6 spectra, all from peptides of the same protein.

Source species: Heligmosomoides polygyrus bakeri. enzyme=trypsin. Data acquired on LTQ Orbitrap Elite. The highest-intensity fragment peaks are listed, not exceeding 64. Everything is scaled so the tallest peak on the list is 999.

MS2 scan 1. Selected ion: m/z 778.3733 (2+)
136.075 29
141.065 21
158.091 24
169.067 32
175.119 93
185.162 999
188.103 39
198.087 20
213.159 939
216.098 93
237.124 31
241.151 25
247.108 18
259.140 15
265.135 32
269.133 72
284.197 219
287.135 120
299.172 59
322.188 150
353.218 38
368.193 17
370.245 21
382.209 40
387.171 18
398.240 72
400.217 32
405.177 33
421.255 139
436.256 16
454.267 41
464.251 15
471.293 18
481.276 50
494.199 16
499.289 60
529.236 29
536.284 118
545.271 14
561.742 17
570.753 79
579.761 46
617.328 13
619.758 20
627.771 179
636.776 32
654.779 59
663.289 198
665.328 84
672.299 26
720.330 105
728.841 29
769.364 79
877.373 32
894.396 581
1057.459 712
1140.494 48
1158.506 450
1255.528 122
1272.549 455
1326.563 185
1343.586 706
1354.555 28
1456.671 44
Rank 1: VLANTYDNEDVFR
Confidence in the match: 0.99
Close rivals: -
Matched peaks:
- y1, 175.119
- y2, 322.188
- y3, 421.255
- y4, 536.284
- y5, 665.328
- y7, 894.396
- y8, 1057.459
- y8 2+, 529.236
- y9, 1158.506
- y9 2+, 579.761
- y10, 1272.549
- y10 2+, 636.776
- y11, 1343.586
- y11 2+, 672.299
- y12, 1456.671
- y12 2+, 728.841
- b2, 213.159
- b3, 284.197
- b4, 398.240
- b5, 499.289
- y1-NH3, 158.091
- y7-NH3, 877.373
- y9-H2O, 1140.494
- y9-H2O 2+, 570.753
- y10-NH3, 1255.528
- y10-H2O 2+, 627.771
- y11-NH3, 1326.563
- y11-H2O 2+, 663.289
- y12-NH3 2+, 720.330
- b5-H2O, 481.276
- a2, 185.162
- a4, 370.245
- a5, 471.293
- prec-H2O 2+, 769.364
- internal NT-CO, 188.103
- internal NT-H2O, 198.087
- internal NT, 216.098
- internal ANT, 287.135
- internal LAN, 299.172
- internal LANT, 400.217
- immonium Y, 136.075

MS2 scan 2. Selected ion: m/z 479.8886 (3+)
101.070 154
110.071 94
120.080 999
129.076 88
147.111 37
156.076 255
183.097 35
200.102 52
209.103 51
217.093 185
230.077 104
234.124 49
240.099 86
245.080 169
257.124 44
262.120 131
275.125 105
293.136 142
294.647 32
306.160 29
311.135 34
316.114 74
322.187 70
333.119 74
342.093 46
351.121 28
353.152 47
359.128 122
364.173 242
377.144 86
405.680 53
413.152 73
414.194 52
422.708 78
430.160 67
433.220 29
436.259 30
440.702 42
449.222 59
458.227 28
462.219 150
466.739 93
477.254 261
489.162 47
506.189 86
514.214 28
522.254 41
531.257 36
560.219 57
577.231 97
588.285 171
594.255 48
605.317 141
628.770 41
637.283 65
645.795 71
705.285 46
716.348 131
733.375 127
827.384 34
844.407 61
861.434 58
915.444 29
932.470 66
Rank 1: FNDEAQQQLAHH
Confidence in the match: 0.99
Close rivals: -
Matched peaks:
- y1, 156.076
- y2, 293.136
- y3, 364.173
- y4, 477.254
- y5, 605.317
- y6, 733.375
- y7, 861.434
- y8, 932.470
- y8 2+, 466.739
- y9 2+, 531.257
- y11 2+, 645.795
- b2, 262.120
- b3, 377.144
- b4, 506.189
- b5, 577.231
- b6, 705.285
- y2-H2O, 275.125
- y5-NH3, 588.285
- y5-NH3 2+, 294.647
- y6-NH3, 716.348
- y7-NH3, 844.407
- y7-NH3 2+, 422.708
- y8-NH3, 915.444
- y8-NH3 2+, 458.227
- y9-H2O 2+, 522.254
- y11-NH3 2+, 637.283
- b4-NH3, 489.162
- a2, 234.124
- internal AQ, 200.102
- internal AH, 209.103
- internal ND, 230.077
- internal QQ, 257.124
- internal DEA, 316.114
- internal LAH, 322.187
- internal NDEA, 430.160
- immonium Q, 101.070
- immonium H, 110.071
- immonium F, 120.080

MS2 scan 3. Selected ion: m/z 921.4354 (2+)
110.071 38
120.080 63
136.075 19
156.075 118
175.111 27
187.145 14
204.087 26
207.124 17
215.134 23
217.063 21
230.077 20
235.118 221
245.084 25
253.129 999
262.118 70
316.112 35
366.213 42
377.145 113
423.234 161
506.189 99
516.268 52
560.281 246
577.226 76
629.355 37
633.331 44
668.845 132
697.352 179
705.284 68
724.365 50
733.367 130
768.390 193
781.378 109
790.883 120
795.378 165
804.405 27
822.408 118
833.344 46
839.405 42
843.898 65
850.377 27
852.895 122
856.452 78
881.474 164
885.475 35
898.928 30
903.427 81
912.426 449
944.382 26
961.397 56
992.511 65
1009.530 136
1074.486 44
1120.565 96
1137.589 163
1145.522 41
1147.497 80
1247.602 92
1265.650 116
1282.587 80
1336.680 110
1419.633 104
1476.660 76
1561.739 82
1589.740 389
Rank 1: FNDEAQQQLAHHGLPH
Confidence in the match: 0.99
Close rivals: -
Matched peaks:
- y1, 156.075
- y2, 253.129
- y3, 366.213
- y4, 423.234
- y6, 697.352
- y7, 768.390
- y8, 881.474
- y9, 1009.530
- y10, 1137.589
- y11, 1265.650
- y11 2+, 633.331
- y12, 1336.680
- y12 2+, 668.845
- y13 2+, 733.367
- y14 2+, 790.883
- b2, 262.118
- b3, 377.145
- b4, 506.189
- b5, 577.226
- b6, 705.284
- b7, 833.344
- b8, 961.397
- b9, 1074.486
- b10, 1145.522
- b11, 1282.587
- b12, 1419.633
- b13, 1476.660
- b14, 1589.740
- b14 2+, 795.378
- b15 2+, 843.898
- y2-H2O, 235.118
- y9-NH3, 992.511
- y10-NH3, 1120.565
- y13-H2O 2+, 724.365
- b8-NH3, 944.382
- prec-H2O 2+, 912.426
- internal ND, 230.077
- internal DEA, 316.112
- immonium H, 110.071
- immonium F, 120.080

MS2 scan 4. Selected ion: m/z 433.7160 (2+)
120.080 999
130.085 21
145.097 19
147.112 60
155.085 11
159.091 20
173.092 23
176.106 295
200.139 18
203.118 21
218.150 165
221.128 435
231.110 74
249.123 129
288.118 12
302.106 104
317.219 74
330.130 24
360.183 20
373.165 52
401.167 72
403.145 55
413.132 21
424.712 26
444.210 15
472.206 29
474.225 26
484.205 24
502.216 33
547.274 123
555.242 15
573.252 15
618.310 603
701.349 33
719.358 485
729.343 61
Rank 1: FTADDVAK
Confidence in the match: 0.99
Close rivals: -
Matched peaks:
- y1, 147.112
- y2, 218.150
- y3, 317.219
- y5, 547.274
- y6, 618.310
- y7, 719.358
- y7 2+, 360.183
- b2, 249.123
- y1-NH3, 130.085
- y2-H2O, 200.139
- y7-H2O, 701.349
- b2-H2O, 231.110
- a2, 221.128
- prec-H2O 2+, 424.712
- internal TA-CO, 145.097
- internal TA, 173.092
- internal TAD, 288.118
- internal DDV, 330.130
- internal ADDV, 401.167
- internal TADD, 403.145
- immonium F, 120.080

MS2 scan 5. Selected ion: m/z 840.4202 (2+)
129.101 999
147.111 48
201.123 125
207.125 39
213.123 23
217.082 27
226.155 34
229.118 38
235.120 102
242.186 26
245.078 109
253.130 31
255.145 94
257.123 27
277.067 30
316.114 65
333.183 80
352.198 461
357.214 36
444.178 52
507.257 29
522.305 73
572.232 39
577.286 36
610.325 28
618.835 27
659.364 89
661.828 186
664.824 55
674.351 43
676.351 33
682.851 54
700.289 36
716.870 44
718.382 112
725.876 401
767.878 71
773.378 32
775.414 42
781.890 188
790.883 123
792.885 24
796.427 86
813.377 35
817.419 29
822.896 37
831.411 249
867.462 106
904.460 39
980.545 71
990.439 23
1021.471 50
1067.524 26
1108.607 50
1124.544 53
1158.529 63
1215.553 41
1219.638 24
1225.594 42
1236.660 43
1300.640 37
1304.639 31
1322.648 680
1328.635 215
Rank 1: DEAQQQLAHHGLPHV
Confidence in the match: 0.90
Close rivals: -
Matched peaks:
- y2, 255.145
- y3, 352.198
- y5, 522.305
- y6, 659.364
- y7, 796.427
- y8, 867.462
- y9, 980.545
- y10, 1108.607
- y11, 1236.660
- y11 2+, 618.835
- y13 2+, 718.382
- b2, 245.078
- b3, 316.114
- b4, 444.178
- b5, 572.232
- b6, 700.289
- b7, 813.377
- b9, 1021.471
- b10, 1158.529
- b11, 1215.553
- b12, 1328.635
- b12 2+, 664.824
- y11-NH3, 1219.638
- y11-NH3 2+, 610.325
- y12-NH3 2+, 674.351
- a2, 217.082
- a12, 1300.640
- prec-H2O 2+, 831.411
- internal PH-CO, 207.125
- internal PH, 235.120
- internal QQ, 257.123

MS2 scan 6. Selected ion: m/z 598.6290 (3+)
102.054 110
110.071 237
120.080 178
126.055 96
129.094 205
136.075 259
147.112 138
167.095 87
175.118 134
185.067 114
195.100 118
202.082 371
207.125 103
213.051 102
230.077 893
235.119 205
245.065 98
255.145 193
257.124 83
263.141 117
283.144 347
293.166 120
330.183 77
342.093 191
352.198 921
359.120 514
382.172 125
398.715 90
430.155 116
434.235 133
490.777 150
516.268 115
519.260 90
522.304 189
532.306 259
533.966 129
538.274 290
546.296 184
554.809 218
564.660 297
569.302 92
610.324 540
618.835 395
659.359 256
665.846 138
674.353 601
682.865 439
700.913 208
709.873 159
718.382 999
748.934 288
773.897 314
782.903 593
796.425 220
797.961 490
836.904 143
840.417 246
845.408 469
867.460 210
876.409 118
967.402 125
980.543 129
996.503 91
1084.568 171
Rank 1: NDEAQQQLAHHGLPHV
Confidence in the match: 0.99
Close rivals: -
Matched peaks:
- y2, 255.145
- y3, 352.198
- y5, 522.304
- y6, 659.359
- y6 2+, 330.183
- y7, 796.425
- y7 2+, 398.715
- y8, 867.460
- y8 2+, 434.235
- y9, 980.543
- y9 2+, 490.777
- y10 2+, 554.809
- y11 2+, 618.835
- y12 2+, 682.865
- y13 2+, 718.382
- y14 2+, 782.903
- y15 2+, 840.417
- b2, 230.077
- b3, 359.120
- b4, 430.155
- y10-NH3 2+, 546.296
- y11-NH3 2+, 610.324
- y12-NH3 2+, 674.353
- y13-NH3 2+, 709.873
- y14-H2O 2+, 773.897
- b2-NH3, 213.051
- b3-NH3, 342.093
- a2, 202.082
- internal PH-CO, 207.125
- internal PH, 235.119
- internal QQ, 257.124
- immonium E, 102.054
- immonium H, 110.071

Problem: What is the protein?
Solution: Myoglobin-1 (myb-1, G3C8V8).

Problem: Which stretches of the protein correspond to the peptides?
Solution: FTADDVAK (71-78), VLANTYDNEDVFR (95-107), FNDEAQQQLAHH (160-171), FNDEAQQQLAHHGLPH (160-175), NDEAQQQLAHHGLPHV (161-176), DEAQQQLAHHGLPHV (162-176).

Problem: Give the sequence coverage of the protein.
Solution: They cover 38 of 176 residues (22%).